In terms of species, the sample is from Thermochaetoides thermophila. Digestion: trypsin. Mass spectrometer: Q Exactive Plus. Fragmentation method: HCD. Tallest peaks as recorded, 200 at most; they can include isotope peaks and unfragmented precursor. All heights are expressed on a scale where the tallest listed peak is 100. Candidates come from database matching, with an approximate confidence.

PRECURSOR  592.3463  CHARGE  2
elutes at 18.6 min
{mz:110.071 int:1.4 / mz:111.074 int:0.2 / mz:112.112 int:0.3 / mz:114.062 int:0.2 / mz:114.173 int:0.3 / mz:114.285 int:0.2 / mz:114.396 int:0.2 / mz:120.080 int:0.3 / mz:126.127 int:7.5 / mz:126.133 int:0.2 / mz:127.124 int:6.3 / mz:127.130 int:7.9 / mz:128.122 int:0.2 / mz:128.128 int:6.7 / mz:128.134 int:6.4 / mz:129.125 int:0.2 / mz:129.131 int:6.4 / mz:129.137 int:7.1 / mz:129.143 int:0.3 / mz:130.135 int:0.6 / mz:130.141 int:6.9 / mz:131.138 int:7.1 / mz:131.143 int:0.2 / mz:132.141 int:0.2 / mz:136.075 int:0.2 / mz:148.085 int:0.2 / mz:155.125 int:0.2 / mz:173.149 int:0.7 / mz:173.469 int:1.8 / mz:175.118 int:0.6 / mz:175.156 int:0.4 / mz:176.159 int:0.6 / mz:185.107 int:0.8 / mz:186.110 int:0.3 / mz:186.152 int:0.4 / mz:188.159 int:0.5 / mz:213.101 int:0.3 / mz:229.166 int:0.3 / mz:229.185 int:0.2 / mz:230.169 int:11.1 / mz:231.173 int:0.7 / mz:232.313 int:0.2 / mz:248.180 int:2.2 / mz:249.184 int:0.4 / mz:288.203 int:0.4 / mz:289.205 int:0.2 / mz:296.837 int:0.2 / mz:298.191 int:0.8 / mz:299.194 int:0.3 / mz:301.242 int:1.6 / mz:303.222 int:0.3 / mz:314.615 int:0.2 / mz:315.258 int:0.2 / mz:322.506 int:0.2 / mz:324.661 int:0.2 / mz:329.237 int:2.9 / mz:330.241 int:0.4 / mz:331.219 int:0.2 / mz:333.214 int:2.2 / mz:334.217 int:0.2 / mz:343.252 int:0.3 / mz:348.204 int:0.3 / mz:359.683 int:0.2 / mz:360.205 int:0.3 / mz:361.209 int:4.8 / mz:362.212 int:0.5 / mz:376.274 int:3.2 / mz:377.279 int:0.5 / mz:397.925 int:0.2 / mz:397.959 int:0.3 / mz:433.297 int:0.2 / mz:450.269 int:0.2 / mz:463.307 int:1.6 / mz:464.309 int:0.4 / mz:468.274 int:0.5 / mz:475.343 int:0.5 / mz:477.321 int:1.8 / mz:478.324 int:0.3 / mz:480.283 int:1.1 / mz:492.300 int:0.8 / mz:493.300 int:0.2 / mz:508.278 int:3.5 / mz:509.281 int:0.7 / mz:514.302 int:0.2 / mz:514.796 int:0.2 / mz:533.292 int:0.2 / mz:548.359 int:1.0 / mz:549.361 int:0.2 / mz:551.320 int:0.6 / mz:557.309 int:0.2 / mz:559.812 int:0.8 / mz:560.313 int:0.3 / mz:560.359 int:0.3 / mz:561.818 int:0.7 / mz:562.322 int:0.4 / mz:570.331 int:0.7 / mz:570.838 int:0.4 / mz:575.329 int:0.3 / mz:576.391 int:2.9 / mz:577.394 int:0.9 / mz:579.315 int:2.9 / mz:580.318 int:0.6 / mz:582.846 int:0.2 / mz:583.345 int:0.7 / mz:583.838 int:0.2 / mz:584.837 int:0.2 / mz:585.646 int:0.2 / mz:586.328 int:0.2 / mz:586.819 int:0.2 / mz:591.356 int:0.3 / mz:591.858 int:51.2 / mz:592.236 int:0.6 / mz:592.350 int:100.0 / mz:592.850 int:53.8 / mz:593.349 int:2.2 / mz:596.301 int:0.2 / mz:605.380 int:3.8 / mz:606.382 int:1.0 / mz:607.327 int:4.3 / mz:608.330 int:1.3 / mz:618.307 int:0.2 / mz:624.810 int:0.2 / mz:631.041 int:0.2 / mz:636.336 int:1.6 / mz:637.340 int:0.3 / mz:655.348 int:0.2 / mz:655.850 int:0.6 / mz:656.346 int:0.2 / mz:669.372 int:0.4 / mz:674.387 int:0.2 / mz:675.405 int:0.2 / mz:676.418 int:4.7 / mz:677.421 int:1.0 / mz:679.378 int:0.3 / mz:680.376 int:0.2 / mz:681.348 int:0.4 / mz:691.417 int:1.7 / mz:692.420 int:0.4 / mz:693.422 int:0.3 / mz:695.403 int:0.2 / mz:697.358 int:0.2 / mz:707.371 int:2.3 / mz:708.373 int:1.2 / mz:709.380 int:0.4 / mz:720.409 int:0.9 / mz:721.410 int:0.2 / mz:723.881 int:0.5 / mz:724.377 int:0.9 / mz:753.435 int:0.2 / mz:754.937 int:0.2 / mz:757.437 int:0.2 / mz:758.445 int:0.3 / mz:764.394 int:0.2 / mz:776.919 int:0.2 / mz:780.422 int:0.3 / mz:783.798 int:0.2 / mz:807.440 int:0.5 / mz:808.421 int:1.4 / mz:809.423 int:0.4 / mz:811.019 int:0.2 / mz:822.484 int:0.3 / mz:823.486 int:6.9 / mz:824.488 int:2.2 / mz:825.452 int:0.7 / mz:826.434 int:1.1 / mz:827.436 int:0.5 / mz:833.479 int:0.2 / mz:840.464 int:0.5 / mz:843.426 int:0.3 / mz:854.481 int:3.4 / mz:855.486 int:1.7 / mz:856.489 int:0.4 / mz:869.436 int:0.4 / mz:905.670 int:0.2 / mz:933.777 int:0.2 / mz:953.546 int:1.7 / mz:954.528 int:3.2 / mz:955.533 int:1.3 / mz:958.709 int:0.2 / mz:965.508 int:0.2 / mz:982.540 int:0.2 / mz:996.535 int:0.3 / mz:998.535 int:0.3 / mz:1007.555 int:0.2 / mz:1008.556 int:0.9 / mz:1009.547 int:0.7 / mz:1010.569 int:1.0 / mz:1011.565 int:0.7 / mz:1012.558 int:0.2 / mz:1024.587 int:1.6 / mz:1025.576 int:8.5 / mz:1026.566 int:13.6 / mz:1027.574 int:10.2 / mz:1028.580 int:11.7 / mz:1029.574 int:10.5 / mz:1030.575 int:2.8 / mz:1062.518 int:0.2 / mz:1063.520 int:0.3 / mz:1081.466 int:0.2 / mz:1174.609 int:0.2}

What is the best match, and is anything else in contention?
[TMT6plex]-MFAGATK[TMT6plex]
Estimated confidence: high

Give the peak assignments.
m/z 120.080: imm. F
m/z 126.127: reporter ion
m/z 126.133: reporter ion
m/z 127.124: reporter ion
m/z 127.130: reporter ion
m/z 128.122: reporter ion
m/z 128.128: reporter ion
m/z 128.134: reporter ion
m/z 129.125: reporter ion
m/z 129.131: reporter ion
m/z 129.137: reporter ion
m/z 129.143: reporter ion
m/z 130.135: reporter ion
m/z 130.141: reporter ion
m/z 131.138: reporter ion
m/z 131.143: reporter ion
m/z 132.141: reporter ion 13C
m/z 230.169: tag ion
m/z 231.173: tag ion 13C
m/z 333.214: a1
m/z 334.217: a1 13C
m/z 361.209: b1
m/z 362.212: b1 13C
m/z 376.274: y1
m/z 377.279: y1 13C
m/z 477.321: y2
m/z 478.324: y2 13C
m/z 480.283: a2
m/z 508.278: b2
m/z 509.281: b2 13C
m/z 548.359: y3
m/z 549.361: y3 13C
m/z 551.320: a3
m/z 579.315: b3
m/z 580.318: b3 13C
m/z 583.345: precursor-18^2
m/z 583.838: precursor-17^2
m/z 592.350: precursor^2
m/z 592.850: precursor^2 13C
m/z 593.349: precursor^2 13C2
m/z 605.380: y4
m/z 606.382: y4 13C
m/z 636.336: b4
m/z 637.340: b4 13C
m/z 676.418: y5
m/z 677.421: y5 13C
m/z 679.378: a5
m/z 680.376: a5 13C
m/z 707.371: b5
m/z 708.373: b5 13C
m/z 709.380: b5 13C2
m/z 780.422: a6
m/z 808.421: b6
m/z 809.423: b6 13C
m/z 823.486: y6
m/z 824.488: y6 13C

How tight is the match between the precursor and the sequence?
The m/z calculates to 592.3491, so the error is -4.7 ppm.

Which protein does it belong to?
Uncharacterized protein (CTHT_0041650, G0SAB2, Chaetomium thermophilum), residues 133 to 139.